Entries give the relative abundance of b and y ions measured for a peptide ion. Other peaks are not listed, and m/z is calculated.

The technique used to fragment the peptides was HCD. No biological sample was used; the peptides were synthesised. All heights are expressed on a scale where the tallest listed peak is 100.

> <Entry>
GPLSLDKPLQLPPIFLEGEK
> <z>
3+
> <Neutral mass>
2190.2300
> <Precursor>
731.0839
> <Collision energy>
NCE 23
peak_mz	RA	annotation
147.113	4.2	y1
155.081	9.6	b2
268.166	8.2	b3
276.155	1.1	y2
355.198	4.1	b4
461.274	1.3	b9++
466.758	1.0	y8++
468.282	4.2	b5
515.284	100.0	y9++
525.303	14.5	b10++
571.826	4.5	y10++
575.304	1.0	y5
581.845	22.9	b11++
583.309	4.3	b6
630.372	7.0	b12++
635.856	1.1	y11++
711.404	2.0	b7
862.485	6.8	y15++
919.027	8.4	y16++
921.540	3.2	b9
932.509	13.2	y8
962.543	12.2	y17++
1019.085	4.3	y18++
1029.562	36.2	y9
1049.599	7.7	b10
1142.646	3.1	y10
1162.683	22.1	b11

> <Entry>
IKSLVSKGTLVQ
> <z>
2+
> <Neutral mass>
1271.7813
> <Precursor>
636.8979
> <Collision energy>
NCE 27
peak_mz	RA	annotation
147.076	93.2	y1
242.186	79.7	b2
246.145	39.2	y2
329.218	18.2	b3
359.229	2.7	y3
407.263	1.1	b8++
416.250	0.3	y8++
442.302	9.0	b4
457.787	2.0	b9++
460.277	0.6	y4
514.329	11.4	b10++
516.308	0.7	y10++
517.298	2.9	y5
541.371	25.8	b5
563.863	50.1	b11++
580.356	58.8	y11++
628.403	30.5	b6
645.393	10.4	y6
732.425	40.0	y7
756.498	6.6	b7
813.519	2.0	b8
831.493	27.6	y8
914.567	6.1	b9
944.578	15.3	y9
1027.651	17.7	b10
1031.609	100.0	y10
1126.719	36.4	b11
1159.704	1.4	y11

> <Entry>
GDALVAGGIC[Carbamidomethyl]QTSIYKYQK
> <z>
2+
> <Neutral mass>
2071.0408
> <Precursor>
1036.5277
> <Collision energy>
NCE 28
peak_mz	RA	annotation
147.113	4.2	y1
244.093	62.9	b3
275.171	21.2	y2
357.177	95.0	b4
438.235	60.8	y3
456.245	66.8	b5
527.282	33.6	b6
566.330	38.2	y4
584.304	14.0	b7
641.325	25.8	b8
729.393	66.4	y5
744.879	6.3	y12++
754.409	20.5	b9
773.390	57.5	y13++
808.909	100.0	y14++
842.477	14.3	y6
858.443	59.1	y15++
914.985	17.1	y16++
929.509	29.7	y7
950.503	63.2	y17++
963.475	5.6	b18++
1030.557	24.8	y8
1042.499	4.6	b11
1158.615	6.7	y9
1318.646	68.9	y10
1343.662	12.4	b14
1488.752	26.9	y12
1506.726	7.1	b15
1545.773	78.9	y13
1616.810	82.0	y14
1715.879	5.2	y15

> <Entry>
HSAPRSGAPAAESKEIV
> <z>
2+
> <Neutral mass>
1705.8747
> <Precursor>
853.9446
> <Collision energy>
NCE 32
peak_mz	RA	annotation
225.098	17.4	b2
296.135	6.6	b3
488.308	5.0	y4
502.257	5.1	b11++
566.778	20.6	b12++
575.340	3.8	y5
610.294	13.5	b13++
674.342	36.3	b14++
738.863	100.0	b15++
764.380	9.8	b8
785.415	2.9	y16++
795.405	49.4	b16++
932.470	6.3	b10
1003.507	11.3	b11
1132.549	25.0	b12
1219.581	6.5	b13
1347.676	4.0	b14
1411.754	5.3	y14
1482.791	3.3	y15